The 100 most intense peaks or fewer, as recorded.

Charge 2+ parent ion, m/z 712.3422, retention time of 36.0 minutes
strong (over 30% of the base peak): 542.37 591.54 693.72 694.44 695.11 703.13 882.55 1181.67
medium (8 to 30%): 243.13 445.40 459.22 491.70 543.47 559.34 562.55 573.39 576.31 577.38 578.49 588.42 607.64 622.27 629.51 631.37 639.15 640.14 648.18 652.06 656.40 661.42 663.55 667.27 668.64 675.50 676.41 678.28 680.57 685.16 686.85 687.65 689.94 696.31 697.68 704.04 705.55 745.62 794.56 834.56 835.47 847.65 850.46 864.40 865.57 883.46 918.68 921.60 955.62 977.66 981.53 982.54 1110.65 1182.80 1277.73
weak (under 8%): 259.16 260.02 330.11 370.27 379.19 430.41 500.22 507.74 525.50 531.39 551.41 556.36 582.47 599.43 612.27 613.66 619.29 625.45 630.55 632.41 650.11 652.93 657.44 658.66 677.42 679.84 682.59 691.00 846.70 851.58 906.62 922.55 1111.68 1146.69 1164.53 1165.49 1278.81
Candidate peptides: {"IEAEM(ox)EYPGQIK": "99%"}
Mods: oxidation on M5; Chemical formula: C62H98N14O22S; Theoretical neutral mass: 1422.6701 Da; Backbone bonds with an ion: 9 of 11; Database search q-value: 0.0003; Protein match: Ribonuclease Y (rny, A0A1M5SRB0); Species: Butyrivibrio fibrisolvens; Neutral mass: 1422.670 Da; Stretches of unproven order: I1-E2, G9-Q10
Annotation: 542.37 [y5], 591.54 [y10 2+], 882.55 [b7], 1181.67 [y10], 703.13 [precursor-H2O 2+], 981.53 [y8], 834.56 [y7], 543.47 [y5 M+1], 1110.65 [y9], 883.46 [b7 M+1], 1277.73 [b11], 982.54 [y8 M+1], 705.55 [y6], 835.47 [y7 M+1], 864.40 [b7-H2O], 1182.80 [y10 M+1], 445.40 [y4], 1278.81 [b11 M+1], 370.27 [y3-H2O], 1111.68 [y9 M+1], 525.50 [y5-NH3], 1146.69 [b10-H2O], 1164.53 [b10], 1165.49 [b10 M+1]

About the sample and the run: Peptides were produced with trypsin as the protease. How were the ions fragmented? By CID. Fragment tolerance: 0.5 m/z.